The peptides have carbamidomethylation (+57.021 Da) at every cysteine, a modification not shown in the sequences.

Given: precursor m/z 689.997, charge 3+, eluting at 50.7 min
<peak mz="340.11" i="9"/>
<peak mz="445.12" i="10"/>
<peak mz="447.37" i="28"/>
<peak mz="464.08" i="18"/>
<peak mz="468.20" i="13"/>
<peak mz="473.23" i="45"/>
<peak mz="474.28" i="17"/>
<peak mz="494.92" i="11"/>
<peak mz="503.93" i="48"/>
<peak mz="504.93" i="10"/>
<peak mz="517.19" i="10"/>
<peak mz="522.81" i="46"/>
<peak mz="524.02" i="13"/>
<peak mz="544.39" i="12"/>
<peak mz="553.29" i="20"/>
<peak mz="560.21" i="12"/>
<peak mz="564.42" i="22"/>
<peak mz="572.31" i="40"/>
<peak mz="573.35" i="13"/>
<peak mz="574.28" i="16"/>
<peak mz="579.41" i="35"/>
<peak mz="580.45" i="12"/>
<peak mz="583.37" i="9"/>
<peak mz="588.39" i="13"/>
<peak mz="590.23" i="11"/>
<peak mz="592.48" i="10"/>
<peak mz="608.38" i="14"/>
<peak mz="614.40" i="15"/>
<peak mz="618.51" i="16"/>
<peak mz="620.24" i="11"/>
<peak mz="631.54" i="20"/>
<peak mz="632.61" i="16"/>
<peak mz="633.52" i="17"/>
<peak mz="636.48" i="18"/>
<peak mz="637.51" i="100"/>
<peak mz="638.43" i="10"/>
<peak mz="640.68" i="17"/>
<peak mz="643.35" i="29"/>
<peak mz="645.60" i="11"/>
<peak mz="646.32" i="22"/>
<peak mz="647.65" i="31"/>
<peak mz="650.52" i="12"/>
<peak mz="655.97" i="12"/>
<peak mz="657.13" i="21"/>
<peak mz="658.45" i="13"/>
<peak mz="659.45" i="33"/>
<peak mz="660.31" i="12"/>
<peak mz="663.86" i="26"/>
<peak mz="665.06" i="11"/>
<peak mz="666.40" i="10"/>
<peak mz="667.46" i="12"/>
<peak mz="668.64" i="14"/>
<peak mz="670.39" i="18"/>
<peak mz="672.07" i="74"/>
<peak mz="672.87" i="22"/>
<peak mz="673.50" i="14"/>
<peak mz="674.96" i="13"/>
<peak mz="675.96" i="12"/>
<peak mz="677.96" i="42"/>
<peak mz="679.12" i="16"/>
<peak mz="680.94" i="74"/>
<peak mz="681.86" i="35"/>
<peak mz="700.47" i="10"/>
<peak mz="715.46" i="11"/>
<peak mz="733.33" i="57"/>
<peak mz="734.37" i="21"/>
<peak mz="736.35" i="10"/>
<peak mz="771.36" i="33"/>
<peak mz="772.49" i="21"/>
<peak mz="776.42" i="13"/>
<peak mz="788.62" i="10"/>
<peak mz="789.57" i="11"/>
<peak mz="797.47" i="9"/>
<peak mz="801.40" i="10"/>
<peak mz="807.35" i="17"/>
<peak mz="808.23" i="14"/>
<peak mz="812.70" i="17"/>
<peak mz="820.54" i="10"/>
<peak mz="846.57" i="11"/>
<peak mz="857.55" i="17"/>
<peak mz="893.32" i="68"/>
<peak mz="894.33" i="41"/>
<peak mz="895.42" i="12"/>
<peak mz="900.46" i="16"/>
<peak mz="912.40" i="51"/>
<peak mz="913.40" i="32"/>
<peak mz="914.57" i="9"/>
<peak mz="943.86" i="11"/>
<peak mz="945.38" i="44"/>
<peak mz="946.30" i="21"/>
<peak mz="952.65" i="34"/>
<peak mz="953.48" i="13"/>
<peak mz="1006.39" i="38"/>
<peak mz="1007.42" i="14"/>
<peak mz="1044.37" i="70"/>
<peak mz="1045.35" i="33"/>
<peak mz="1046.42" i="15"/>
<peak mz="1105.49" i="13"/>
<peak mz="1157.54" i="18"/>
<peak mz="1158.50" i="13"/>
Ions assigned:
| m/z | ion |
|---|---|
| 517.19 | y4 |
| 733.33 | y6 +SE |
| 893.32 | y7 +C |
| 1006.39 | y8 +I |
| 503.93 | y8^2 |
| 1105.49 | y9 +V |
| 857.55 | y15^2 |
| 588.39 | b11^2 |
| 776.42 | b14^2 +CSE |
| 646.32 | y5 or y11^2 |
| 734.37 | y6 iso1 |
| 894.33 | y7 iso1 |
| 1007.42 | y8 iso1 |
Plausible peptides:
* EPQGNNHSVVICSEEQLK (90%)
Explained intensity: 17%; Cleavages seen: 6 of 17; Precursor neutral mass: 2066.969 Da; Order not fixed by the main ion series: E1-Q3, G4-V9, S13-E14, E15-K18

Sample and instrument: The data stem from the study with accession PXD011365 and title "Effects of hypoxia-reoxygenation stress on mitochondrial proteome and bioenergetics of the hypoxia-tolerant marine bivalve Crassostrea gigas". The sample analysed here came from Magallana gigas. Sample details: material: gill mitochondria; extract: phosphoprotein-enriched mitochondrial proteins. Enzymatic digestion was performed using trypsin. The method of fragmentation was CID. Low-resolution MS/MS; allow 0.5 m/z on fragment masses.